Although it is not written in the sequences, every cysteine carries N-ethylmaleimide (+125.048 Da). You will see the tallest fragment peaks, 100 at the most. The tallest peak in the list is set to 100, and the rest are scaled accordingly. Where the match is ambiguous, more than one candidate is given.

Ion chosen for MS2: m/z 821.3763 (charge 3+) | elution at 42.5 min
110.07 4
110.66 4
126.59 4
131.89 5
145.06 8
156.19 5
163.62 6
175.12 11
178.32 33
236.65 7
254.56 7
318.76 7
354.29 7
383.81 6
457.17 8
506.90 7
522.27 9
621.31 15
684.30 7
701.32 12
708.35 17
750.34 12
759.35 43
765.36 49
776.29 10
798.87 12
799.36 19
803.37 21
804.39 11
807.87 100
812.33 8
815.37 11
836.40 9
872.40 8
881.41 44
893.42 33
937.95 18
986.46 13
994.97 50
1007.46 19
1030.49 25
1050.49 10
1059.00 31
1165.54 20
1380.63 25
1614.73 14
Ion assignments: y1 +R = 175.12 | y6 = 621.31 | y7 +S = 708.35 | y8 +G = 765.36 | y9 +A = 836.40 | y10 +G = 893.42 | y11 +N = 1007.46 | y13 +SA = 1165.54 | y15 +SQ = 1380.63 | y16^2 +H = 759.35 | y17 +P = 1614.73 | y17^2 = 807.87 | y18^2 +F = 881.41 | y19^2 +L = 937.95 | y20^2 +N = 994.97 | y21^2 +A = 1030.49 | y22^2 +G = 1059.00 | b2 +SG = 145.06 | b8 = 701.32 | y16-H2O^2 = 750.34 | y17-H2O^2 = 798.87 | y17-NH3^2 = 799.36 | y18-H2O^2 = 872.40 | y20-NH3^2 = 986.46 | y22-NH3^2 = 1050.49 | b6-NH3 = 457.17 | b8-NH3 = 684.30 | parent-H2O^3 = 815.37 | imm. H = 110.07
First choice: SGSNGANLFPHSQSANGAGSGGFGQR - secure, 99%
Formula: C101H152N36O37
Explained intensity: 80%
Bond coverage: 17 of 25
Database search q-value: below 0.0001
Peptide ends: one end was not made by the enzyme

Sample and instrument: The study covers Yarrowia lipolytica and Rhodotorula toruloides. The study tests whether lipid accumulation in nitrogen- or phosphorus-limited oleaginous yeasts comes from higher lipid biosynthetic flux or from less dilution by growth, using 13C-glucose tracing and quantitative proteomics in Rhodotorula toruloides and Yarrowia lipolytica. These runs are label-free, absolute-quantification proteomics of R. toruloides lysate spiked with the UPS2 standard and fractionated by reverse-phase HPLC. Digestion: trypsin. How were the ions fragmented? By HCD.